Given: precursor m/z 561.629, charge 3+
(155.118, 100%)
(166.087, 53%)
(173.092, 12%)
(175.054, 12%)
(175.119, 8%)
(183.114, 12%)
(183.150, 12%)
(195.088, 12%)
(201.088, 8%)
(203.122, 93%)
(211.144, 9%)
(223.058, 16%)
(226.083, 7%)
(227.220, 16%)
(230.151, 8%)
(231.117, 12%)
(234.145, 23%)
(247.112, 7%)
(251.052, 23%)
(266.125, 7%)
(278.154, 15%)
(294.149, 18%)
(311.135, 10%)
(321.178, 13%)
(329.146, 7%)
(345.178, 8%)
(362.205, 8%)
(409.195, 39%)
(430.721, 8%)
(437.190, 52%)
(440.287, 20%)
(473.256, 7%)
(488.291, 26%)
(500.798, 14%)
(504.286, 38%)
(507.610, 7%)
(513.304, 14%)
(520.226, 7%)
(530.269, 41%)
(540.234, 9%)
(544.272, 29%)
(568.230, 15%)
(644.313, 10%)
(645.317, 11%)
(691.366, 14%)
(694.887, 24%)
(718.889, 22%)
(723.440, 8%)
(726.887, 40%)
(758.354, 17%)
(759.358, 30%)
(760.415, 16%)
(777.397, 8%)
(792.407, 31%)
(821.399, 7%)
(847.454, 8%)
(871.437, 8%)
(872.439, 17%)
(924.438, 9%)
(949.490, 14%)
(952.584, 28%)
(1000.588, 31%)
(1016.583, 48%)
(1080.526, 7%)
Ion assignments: y2 +M(+15.99)K (294.149); y4 +PI (504.286); y9 (1016.583); y14++ (726.887); y15++ +M (792.407); b2 +VM (231.117); y2-CH4SO (230.151); y4-CH4SO (440.287); y9-CH4SO (952.584); y14-CH4SO++ (694.887); a2 (203.122); int(AGH) (266.125); int(PSSLK) (513.304)
Rank 1: VMGNAGHPSSLKPIM(+15.99)K
Posterior probability: 65%
Could also be: VM(+15.99)GNAGHPSSLKPIMK (confidence 25%)
Same sequence; the site is what is uncertain.

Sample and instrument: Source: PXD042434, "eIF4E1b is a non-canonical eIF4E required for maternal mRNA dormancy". Organism(s): Danio rerio. Digestion enzyme: trypsin. Fragmentation type: HCD.